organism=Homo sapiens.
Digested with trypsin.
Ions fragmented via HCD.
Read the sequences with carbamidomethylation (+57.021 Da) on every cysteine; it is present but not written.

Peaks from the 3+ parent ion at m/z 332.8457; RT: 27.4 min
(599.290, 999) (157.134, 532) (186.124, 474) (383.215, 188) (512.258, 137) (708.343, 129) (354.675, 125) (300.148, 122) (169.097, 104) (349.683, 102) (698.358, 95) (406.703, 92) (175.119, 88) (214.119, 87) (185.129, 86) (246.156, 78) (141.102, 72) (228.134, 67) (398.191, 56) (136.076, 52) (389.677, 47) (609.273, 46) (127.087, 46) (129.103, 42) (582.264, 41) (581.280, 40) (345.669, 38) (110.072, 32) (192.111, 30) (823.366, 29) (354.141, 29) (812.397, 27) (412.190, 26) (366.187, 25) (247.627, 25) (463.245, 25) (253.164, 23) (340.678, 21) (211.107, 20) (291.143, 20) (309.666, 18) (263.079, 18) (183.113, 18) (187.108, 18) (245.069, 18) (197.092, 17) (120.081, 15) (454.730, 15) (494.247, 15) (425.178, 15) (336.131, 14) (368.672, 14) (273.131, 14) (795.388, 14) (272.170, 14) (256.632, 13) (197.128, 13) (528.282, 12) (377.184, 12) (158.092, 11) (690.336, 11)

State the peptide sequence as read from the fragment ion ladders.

Precursor m/z 332.8457, charge 3+, neutral mass 995.515 Da.

Here is the y series, read from the C-terminus and starting from water plus a proton (19.018):
y1 175.119: +156.101 = R
y2 246.156: +71.037 = A
y3 383.215: +137.059 = H
y4 512.258: +129.043 = E
y5 599.290: +87.032 = S
y6 698.358: +99.068 = V
y7 812.397: +114.039 = N
From: last y ion; to: whole peptide (MH+); difference: 184.13 = a gap, perhaps A + L/I

Putting the steps together: <184.13>NVSEHAR. This is not a full sequence.

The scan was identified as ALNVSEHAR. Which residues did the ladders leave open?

The gap of 184.13 is AL, calculated 184.121.
Total: 995.515 Da calculated, 995.515 Da from the precursor.

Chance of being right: 99%
Interpreted peaks: 175.119 (y1); 246.156 (y2); 383.215 (y3); 192.111 (y3²⁺); 512.258 (y4); 256.632 (y4²⁺); 599.290 (y5); 300.148 (y5²⁺); 698.358 (y6); 349.683 (y6²⁺); 812.397 (y7); 406.703 (y7²⁺); 463.245 (y8²⁺); 185.129 (b2); 158.092 (y1-NH3); 366.187 (y3-NH3); 494.247 (y4-H2O); 247.627 (y4-H2O²⁺); 581.280 (y5-H2O); 582.264 (y5-NH3); 291.143 (y5-H2O²⁺); 340.678 (y6-H2O²⁺); 398.191 (y7-NH3²⁺); 454.730 (y8-NH3²⁺); 157.134 (a2); 169.097 (VS-H2O internal); 186.124 (NV-CO internal); 187.108 (VS internal); 214.119 (NV internal); 228.134 (LN internal); 336.131 (SEH-H2O internal); 354.141 (SEH internal); 425.178 (SEHA internal); 110.072 (imm(H))